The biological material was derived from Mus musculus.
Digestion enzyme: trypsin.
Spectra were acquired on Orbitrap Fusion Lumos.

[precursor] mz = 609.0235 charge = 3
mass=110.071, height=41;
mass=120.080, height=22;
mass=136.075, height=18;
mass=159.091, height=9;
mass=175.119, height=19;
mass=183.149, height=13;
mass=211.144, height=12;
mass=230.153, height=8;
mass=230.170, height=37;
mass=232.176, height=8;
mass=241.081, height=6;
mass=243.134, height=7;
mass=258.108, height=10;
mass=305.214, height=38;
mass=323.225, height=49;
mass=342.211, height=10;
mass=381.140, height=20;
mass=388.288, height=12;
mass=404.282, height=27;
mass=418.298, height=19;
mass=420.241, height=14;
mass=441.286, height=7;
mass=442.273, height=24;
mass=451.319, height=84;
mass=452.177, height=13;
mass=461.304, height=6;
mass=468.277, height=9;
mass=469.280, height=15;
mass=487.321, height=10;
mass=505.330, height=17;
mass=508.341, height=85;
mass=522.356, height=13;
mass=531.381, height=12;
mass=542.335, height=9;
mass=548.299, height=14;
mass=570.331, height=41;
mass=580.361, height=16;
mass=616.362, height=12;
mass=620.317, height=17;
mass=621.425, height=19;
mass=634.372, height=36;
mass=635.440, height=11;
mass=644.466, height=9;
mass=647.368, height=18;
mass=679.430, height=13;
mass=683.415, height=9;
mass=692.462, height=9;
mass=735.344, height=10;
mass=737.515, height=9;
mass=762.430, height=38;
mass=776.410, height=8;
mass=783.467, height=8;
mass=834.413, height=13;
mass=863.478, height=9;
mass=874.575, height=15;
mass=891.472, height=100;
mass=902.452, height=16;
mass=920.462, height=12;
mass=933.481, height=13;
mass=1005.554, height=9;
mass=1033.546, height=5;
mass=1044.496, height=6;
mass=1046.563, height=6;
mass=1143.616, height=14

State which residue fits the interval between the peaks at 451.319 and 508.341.
The two peaks differ by 57.022; this matches glycine (G), residue mass 57.021.

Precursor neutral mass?
Neutral mass = 3 × (m/z − 1.00728) = 1824.049 Da.

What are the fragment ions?
b5+ 891.472; y2+ 508.341; y1+ 451.319; cleaved tag 305.214; b4+ 762.430; b3+ 634.372; b1+ 404.282; y3+ 621.425; b2+ 505.330; b3-H2O+ 616.362; b2-H2O+ 487.321; y4+ 692.462; a5+ 863.478

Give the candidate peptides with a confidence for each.
(+304.21)-VTEQEIEAIGK(+304.21) (near certain, 99%)

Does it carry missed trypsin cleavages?
Zero missed sites.

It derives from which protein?
Deoxyhypusine hydroxylase (Dohh, Q99LN9), residues 2 to 12.

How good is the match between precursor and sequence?
Compared with the calculated m/z (609.0236), the error amounts to -0.2 ppm.